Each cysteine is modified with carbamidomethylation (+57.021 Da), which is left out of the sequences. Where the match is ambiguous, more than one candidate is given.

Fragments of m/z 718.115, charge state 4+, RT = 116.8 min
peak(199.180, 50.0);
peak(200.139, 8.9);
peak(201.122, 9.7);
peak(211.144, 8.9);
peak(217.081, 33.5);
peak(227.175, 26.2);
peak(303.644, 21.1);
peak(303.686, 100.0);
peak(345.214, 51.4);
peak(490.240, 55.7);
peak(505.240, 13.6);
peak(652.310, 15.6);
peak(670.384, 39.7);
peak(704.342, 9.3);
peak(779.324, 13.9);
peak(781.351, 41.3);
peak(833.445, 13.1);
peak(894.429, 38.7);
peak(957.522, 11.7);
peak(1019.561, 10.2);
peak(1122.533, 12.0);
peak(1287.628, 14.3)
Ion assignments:
| m/z | ion |
|---|---|
| 345.21 | y3 +PTK |
| 505.24 | y4 +C |
| 652.31 | y5 +F |
| 781.35 | y6 +E |
| 894.43 | y7 +I |
| 1122.53 | y9 +DI |
| 227.18 | b2 +II |
| 199.18 | a2 |
| 201.12 | internal IS |
| 217.08 | internal SE |
Ranked matches:
1. IISEDPFKINEIANYDIIEFCPTK [high]
Theoretical neutral mass: 2868.4255 Da | Share of listed intensity explained: 49% | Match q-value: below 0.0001 | Protein: YCII-related domain-containing protein (IGS65_007410, A0AAX1K2D1) | Species: Streptococcus mutans

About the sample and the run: The sample comes from Streptococcus mutans serotype C. Sample details: material: cytoplasmic membrane; medium: Terleckyj defined medium; genotype: wild type. The protein sample was treated with trypsin for digestion. Instrument of acquisition: Q Exactive HF.